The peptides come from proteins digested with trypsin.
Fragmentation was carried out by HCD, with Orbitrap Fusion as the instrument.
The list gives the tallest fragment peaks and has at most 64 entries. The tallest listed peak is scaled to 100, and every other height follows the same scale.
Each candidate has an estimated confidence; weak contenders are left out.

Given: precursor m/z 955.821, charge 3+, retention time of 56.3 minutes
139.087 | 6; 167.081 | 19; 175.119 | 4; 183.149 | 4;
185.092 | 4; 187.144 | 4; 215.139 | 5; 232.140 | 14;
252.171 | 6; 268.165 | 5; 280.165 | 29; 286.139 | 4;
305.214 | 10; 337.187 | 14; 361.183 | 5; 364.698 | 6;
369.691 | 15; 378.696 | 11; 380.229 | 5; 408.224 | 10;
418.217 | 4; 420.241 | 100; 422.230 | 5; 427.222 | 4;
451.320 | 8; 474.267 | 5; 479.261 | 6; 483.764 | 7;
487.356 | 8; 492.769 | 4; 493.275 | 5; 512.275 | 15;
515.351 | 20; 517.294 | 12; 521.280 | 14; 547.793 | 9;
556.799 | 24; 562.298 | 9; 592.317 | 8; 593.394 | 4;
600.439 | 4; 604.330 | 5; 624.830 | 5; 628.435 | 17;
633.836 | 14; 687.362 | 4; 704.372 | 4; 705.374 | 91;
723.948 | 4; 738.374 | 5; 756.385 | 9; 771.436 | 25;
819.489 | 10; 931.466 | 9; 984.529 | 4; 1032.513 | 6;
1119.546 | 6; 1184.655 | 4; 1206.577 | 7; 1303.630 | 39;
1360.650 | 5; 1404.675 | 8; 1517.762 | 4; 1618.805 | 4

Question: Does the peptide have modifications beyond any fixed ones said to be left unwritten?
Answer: Yes, the peptide has a TMTpro tag on the N-terminus, oxidation on M4 and carbamidomethylation on C18.

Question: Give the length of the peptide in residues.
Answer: Residues: 25.

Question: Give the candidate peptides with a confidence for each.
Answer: [TMTpro]-DPSM[Oxidation]SPLGAATLTPSSTC[Carbamidomethyl]PSLIEGR
Probability correct: 90%

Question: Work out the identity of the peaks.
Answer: 175.119 is y_1 | 232.140 is y_2 | 268.165 is int PLG | 286.139 is int TPS | 305.214 is tag ion | 361.183 is y_3 | 420.241 is b_1 | 474.267 is y_4 | 517.294 is b_2 | 604.330 is b_3 | 687.362 is b_4-CH4SO | 771.436 is y_7 | 931.466 is y_8 | 984.529 is b_7-CH4SO | 1032.513 is y_9 | 1119.546 is y_10 | 1206.577 is y_11 | 1303.630 is y_12 | 1404.675 is y_13 | 1517.762 is y_14 | 1618.805 is y_15